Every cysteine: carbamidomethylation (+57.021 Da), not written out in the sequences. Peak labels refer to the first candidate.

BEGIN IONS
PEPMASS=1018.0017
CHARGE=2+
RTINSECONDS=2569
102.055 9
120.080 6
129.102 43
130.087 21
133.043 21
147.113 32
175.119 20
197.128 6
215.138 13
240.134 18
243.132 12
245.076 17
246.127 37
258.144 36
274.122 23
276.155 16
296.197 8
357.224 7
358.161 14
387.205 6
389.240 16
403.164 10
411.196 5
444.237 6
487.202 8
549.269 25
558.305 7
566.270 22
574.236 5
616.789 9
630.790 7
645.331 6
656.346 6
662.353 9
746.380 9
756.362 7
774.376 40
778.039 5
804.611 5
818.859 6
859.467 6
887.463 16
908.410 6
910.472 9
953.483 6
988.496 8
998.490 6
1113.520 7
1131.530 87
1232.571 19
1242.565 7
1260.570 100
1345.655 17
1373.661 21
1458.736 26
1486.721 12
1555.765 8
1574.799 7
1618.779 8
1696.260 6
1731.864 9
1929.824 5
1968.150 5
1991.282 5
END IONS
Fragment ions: y1 at 147.113; y2 at 276.155; y3 at 389.240; y4 at 549.269; y5 at 662.353; b3 at 357.224; b5 at 558.305; b6 at 645.331; b7 at 774.376; b8 at 887.463; b8²⁺ at 444.237; b10 at 1131.530; b10²⁺ at 566.270; b11 at 1260.570; b11²⁺ at 630.790; b12 at 1373.661; b13 at 1486.721; y1-H2O at 129.102; y1-NH3 at 130.087; y2-H2O at 258.144; b7-H2O at 756.362; b9-H2O at 998.490; b10-H2O at 1113.520; b11-H2O at 1242.565; a7 at 746.380; a8 at 859.467; a11 at 1232.571; a12 at 1345.655; a13 at 1458.736; int(EL-CO) at 215.138; int(EL) at 243.132; int(ED) at 245.076; int(LC-CO) at 246.127; int(LC) at 274.122; int(LED) at 358.161; int(ILC) at 387.205; int(CLE) at 403.164; int(ELED) at 487.202; E immonium at 102.055; C(cam) immonium at 133.043
Matches:
1. LSRSNSELEDEILCLEK [near certain, 99%]
Modified residues: only the fixed ones
Elemental formula: C84H143N23O33S
Calculated monoisotopic mass: 2033.9939 Da
Precursor mass error: -2.5 ppm
Intensity explained: 81%
Cleavages seen: 12 of 16
Precursor neutral mass: 2033.989 Da
Order not shown by the fragments: L1-R3, S4-N5, E9-D10

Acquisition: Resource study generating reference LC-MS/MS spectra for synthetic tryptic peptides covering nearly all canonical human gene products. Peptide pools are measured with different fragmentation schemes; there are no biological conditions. Conditions of this sample: run type: standard. Fragmentation | HCD. Material: synthetic peptides.